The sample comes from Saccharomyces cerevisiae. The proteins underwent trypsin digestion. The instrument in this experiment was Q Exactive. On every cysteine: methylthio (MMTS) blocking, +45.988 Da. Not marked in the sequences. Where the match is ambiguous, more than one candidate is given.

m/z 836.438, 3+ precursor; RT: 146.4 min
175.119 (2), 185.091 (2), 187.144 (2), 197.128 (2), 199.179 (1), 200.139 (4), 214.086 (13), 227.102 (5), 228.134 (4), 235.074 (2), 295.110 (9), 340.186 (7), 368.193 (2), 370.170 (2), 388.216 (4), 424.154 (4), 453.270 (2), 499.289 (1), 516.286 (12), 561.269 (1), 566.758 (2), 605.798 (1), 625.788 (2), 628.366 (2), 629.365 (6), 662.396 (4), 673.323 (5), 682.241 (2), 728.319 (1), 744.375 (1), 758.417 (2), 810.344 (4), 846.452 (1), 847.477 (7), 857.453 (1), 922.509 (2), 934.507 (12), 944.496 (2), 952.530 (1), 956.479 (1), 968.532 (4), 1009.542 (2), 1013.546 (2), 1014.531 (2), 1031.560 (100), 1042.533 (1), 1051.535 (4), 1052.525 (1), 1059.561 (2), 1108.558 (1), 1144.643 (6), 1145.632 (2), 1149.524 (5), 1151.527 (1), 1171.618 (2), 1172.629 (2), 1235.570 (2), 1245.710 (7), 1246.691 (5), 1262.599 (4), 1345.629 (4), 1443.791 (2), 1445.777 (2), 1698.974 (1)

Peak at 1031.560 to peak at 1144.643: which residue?
gap=113.083; residue=leucine or isoleucine (L/I); residue mass=113.084

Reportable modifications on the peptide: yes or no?
Yes, it is modified: oxidation on M2.

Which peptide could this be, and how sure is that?
FM(+15.99)ESGNKPELITIPSGQFNLLR
Assignment confidence: very high, 99%

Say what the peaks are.
175.119 → y1
185.091 → internal-PS
200.139 → internal-NL-CO
227.102 → internal-PE
228.134 → internal-NL
295.110 → b2
340.186 → internal-PEL
370.170 → internal-PSGQ
424.154 → b3
453.270 → internal-PELI
516.286 → y9 2+
662.396 → y5
673.323 → b12-H2O 2+
682.241 → b6
810.344 → b7
847.477 → y7
934.507 → y8
1013.546 → y9-H2O
1014.531 → y9-NH3
1031.560 → y9
1144.643 → y10
1149.524 → b10
1171.618 → y21-H2O 2+
1262.599 → b11
1345.629 → b12-H2O